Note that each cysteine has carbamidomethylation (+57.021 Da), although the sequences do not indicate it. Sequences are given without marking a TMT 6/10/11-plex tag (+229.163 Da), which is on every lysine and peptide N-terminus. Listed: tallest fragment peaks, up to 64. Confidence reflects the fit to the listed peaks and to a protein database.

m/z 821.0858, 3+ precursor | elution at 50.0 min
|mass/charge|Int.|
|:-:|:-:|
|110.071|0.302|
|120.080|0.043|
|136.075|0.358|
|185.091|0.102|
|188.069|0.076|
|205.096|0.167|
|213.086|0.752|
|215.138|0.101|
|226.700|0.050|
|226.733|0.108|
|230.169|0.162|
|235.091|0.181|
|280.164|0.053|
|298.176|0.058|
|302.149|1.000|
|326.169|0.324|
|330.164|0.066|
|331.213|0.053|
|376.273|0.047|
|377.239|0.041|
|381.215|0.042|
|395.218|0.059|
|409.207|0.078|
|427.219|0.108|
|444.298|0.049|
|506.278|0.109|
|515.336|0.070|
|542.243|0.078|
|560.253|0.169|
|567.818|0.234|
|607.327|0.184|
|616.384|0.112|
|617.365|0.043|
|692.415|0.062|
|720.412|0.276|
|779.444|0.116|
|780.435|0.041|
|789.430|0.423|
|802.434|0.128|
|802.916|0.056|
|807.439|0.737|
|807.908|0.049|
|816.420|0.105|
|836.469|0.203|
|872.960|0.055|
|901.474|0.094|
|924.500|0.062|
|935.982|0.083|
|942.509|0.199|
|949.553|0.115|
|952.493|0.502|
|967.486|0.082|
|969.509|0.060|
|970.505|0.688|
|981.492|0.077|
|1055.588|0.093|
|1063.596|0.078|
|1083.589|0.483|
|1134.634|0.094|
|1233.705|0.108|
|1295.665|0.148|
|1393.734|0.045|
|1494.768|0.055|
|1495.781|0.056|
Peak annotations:
205.096  y1
302.149  y2
967.486  y8
331.213  b1
444.298  b2
515.336  b3
616.384  b4
779.444  b5
836.469  b6
949.553  b7
1063.596  b8
1134.634  b9
1233.705  b10
1393.734  b11
1494.768  b12
816.420  b13++
872.960  b14++
901.474  b15++
981.492  b16++
807.908  b13-NH3++
110.071  imm. H
136.075  imm. Y
230.169  cleaved tag
780.435  b5 iso1
1495.781  b12 iso1
Leading candidate: TLATYGINAVCTHLGCVVPW, probability 99%
Modified residues: only the fixed ones; Molecular formula: C108[13C]4H174N27[15N]O30S2; Monoisotopic mass: 2460.2497 Da; Precursor mass error: -5.7 ppm; Share of listed intensity explained: 34%; Cleavages seen: 18 of 19; Precursor neutral mass: 2460.236 Da; Specificity: one end was not made by the enzyme; Residues whose order the peaks leave open: none

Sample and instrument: The sample originates from Arabidopsis thaliana. The sample: material: whole seedlings. The peptides result from digestion with trypsin. MS instrument: Q Exactive | fragmentation: HCD.